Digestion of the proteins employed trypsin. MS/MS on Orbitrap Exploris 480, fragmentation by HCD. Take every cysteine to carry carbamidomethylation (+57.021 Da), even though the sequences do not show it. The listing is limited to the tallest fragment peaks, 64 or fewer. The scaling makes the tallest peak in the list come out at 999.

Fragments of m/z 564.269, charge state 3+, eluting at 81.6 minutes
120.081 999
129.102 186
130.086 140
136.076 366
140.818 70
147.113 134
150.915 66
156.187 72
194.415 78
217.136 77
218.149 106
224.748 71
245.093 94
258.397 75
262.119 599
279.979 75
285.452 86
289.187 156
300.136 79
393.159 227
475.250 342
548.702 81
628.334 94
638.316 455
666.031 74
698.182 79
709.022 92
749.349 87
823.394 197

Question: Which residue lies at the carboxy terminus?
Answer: Lysine, i.e. K.

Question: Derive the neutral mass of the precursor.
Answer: That works out to 1689.785 Da: (m/z − 1.00728) × 3.

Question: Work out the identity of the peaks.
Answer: 120.081 = Imm-F, 129.102 = y1-18, 130.086 = y1-17, 136.076 = Imm-Y, 147.113 = y1, 218.149 = y2, 245.093 = b2-17, 262.119 = b2, 289.187 = y3, 393.159 = b3, 475.250 = y5, 638.316 = y6, 749.349 = y7-17, 823.394 = y8

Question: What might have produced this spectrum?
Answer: FNMLFTNGQYGEAAK
Certainty: very high, 99%